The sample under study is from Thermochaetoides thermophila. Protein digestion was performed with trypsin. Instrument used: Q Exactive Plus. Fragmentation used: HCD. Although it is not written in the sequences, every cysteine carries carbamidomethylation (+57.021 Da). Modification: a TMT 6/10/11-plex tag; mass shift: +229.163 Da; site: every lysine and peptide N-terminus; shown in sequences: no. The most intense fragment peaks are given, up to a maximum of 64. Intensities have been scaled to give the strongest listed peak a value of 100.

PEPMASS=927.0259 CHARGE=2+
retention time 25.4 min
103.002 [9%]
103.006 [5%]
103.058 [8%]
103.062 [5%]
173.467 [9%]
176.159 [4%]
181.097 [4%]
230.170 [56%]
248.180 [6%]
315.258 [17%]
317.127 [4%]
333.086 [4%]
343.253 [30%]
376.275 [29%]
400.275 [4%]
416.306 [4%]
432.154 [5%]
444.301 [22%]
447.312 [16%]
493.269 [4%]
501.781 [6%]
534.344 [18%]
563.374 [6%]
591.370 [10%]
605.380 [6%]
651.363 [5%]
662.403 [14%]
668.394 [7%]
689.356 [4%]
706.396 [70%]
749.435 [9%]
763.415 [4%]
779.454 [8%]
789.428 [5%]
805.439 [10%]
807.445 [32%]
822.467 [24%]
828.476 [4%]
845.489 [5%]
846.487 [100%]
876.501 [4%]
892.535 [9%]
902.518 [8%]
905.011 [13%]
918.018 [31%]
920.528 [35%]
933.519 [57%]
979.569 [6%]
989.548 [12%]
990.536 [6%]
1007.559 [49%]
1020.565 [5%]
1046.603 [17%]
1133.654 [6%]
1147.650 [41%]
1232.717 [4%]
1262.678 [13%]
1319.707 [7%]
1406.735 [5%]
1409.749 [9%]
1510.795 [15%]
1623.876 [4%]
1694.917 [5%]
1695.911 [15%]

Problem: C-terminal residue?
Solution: Lysine [K].

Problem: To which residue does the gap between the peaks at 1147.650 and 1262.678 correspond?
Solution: The observed gap, 115.028, agrees with the residue mass of aspartate (D), 115.027.

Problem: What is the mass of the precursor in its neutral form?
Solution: Multiplying (m/z − 1.00728) by 2 gives a neutral mass of 1852.037 Da.

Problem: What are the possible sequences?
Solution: {"LTFDTLSPSGASAK": "99%"}

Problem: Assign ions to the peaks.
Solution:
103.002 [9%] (?)
103.006 [5%] (?)
103.058 [8%] (?)
103.062 [5%] (?)
173.467 [9%] (?)
176.159 [4%] (?)
181.097 [4%] (?)
230.170 [56%] (whole tag)
248.180 [6%] (?)
315.258 [17%] (a1)
317.127 [4%] (?)
333.086 [4%] (?)
343.253 [30%] (b1)
376.275 [29%] (y1)
400.275 [4%] (?)
416.306 [4%] (a2)
432.154 [5%] (?)
444.301 [22%] (b2)
447.312 [16%] (y2)
493.269 [4%] (?)
501.781 [6%] (?)
534.344 [18%] (y3)
563.374 [6%] (a3)
591.370 [10%] (b3)
605.380 [6%] (y4)
651.363 [5%] (?)
662.403 [14%] (y5)
668.394 [7%] (?)
689.356 [4%] (?)
706.396 [70%] (b4)
749.435 [9%] (y6)
763.415 [4%] (?)
779.454 [8%] (a5)
789.428 [5%] (b5-H2O)
805.439 [10%] (?)
807.445 [32%] (b5)
822.467 [24%] (?)
828.476 [4%] (y7-H2O)
845.489 [5%] (?)
846.487 [100%] (y7)
876.501 [4%] (?)
892.535 [9%] (a6)
902.518 [8%] (b6-H2O)
905.011 [13%] (?)
918.018 [31%] (precursor-H2O++)
920.528 [35%] (b6)
933.519 [57%] (y8)
979.569 [6%] (a7)
989.548 [12%] (b7-H2O)
990.536 [6%] (?)
1007.559 [49%] (b7)
1020.565 [5%] (?)
1046.603 [17%] (y9)
1133.654 [6%] (?)
1147.650 [41%] (y10)
1232.717 [4%] (?)
1262.678 [13%] (y11)
1319.707 [7%] (b11)
1406.735 [5%] (b12)
1409.749 [9%] (y12)
1510.795 [15%] (y13)
1623.876 [4%] (?)
1694.917 [5%] (?)
1695.911 [15%] (?)

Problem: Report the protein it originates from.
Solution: Thioredoxin-like fold domain-containing protein (CTHT_0055090, G0SBX0, Chaetomium thermophilum), residues 12 to 25.

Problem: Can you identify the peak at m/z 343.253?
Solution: You are looking at b1 at m/z 343.253, which corresponds to the first residue (L), charge 1+.

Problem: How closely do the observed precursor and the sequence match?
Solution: The calculated value is m/z 927.0247, and the resulting error is +1.3 ppm.

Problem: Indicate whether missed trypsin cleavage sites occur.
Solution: The peptide contains none.